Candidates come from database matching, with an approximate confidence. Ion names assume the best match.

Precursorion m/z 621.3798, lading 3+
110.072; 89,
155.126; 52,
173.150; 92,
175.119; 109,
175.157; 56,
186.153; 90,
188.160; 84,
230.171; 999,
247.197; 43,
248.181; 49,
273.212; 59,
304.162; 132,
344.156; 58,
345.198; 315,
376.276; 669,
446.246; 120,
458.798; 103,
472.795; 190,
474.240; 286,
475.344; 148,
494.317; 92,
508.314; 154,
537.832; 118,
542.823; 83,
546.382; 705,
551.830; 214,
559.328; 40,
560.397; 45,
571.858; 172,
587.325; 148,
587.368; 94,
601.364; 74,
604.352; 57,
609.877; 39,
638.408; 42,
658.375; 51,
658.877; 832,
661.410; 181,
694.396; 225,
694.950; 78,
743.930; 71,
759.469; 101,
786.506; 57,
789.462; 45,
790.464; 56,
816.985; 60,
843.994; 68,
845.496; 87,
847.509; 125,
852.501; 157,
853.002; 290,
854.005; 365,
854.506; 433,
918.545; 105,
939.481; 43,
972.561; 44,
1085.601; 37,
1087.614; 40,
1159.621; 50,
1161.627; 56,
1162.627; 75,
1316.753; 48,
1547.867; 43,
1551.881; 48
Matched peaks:
- intact tag, 230.171
- b(1)+, 345.198
- y(1)+, 376.276
- a(2)+, 446.246
- b(4)++, 472.795
- b(2)+, 474.240
- y(2)+, 475.344
- b(5)++, 508.314
- b(6)-H2O++, 542.823
- y(3)+, 546.382
- b(6)++, 551.830
- a(3)+, 559.328
- b(3)+, 587.325
- b(7)++, 601.364
- y(8)++, 638.408
- b(8)++, 658.877
- y(4)+, 661.410
- b(9)++, 694.396
- y(9)++, 694.950
- b(10)++, 743.930
- y(10)++, 759.469
- y(6)+, 847.509
- y(7)+, 918.545
- b(8)+, 1316.753
Ranking: {"[+229.1629]-DELK[+229.1629]ASVDAVK[+229.1629]": "99%"}
Mods: a TMT 6/10/11-plex tag on the N-terminus, a TMT 6/10/11-plex tag on K4 and a TMT 6/10/11-plex tag on K11 | Theoretical neutral mass: 1861.1129 Da | Precursor mass error: +2.5 ppm | Matched intensity: 61% | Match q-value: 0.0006 | Protein match: Collagen alpha-1(VI) chain (Col6a1, Q04857) | Protein positions: 110-120 | Protein's organism: Mus musculus | Order not fixed by the main ion series: none

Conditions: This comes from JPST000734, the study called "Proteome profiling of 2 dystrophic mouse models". This one is from Mus musculus. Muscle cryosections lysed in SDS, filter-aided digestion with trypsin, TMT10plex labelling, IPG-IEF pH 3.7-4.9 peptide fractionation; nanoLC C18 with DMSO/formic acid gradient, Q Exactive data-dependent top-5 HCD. Sample conditions: strain: C57BL/6 background; material: tibialis anterior muscle; health: mixed: healthy and Duchenne muscular dystrophy models; time: 16 weeks of age; multiplexed genotypes: wild type, mdx, mdx52 (3 mice each); fraction: IEF fraction 45. The peptides result from digestion with trypsin. Recorded with HCD fragmentation (instrument: Q Exactive).